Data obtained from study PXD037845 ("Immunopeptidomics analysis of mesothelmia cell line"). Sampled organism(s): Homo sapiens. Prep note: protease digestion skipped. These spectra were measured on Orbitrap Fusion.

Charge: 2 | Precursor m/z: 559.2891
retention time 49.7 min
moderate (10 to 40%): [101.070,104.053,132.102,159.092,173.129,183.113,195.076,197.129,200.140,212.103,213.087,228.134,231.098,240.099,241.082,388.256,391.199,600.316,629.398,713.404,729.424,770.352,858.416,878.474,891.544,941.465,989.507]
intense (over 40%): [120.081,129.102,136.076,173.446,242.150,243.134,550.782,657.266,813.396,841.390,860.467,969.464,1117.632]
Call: QEMERLAQL
Assignment confidence: 0.99
Modified residues: none; Calculated monoisotopic mass: 1116.5597 Da; Explained intensity: 40%; Bonds covered: 5 of 8; Protein's organism: Homo sapiens; Measured neutral mass: 1116.564 Da; Order not shown by the fragments: E4-A7
Fragment annotation: {"101.070": "a1", "104.053": "imm M", "132.102": "y1", "240.099": "b2-18", "241.082": "b2-17", "242.150": "y2-18", "243.134": "y2-17", "657.266": "b5-17", "729.424": "y6", "770.352": "b6-17", "841.390": "b7-17", "858.416": "b7", "860.467": "y7", "989.507": "y8"}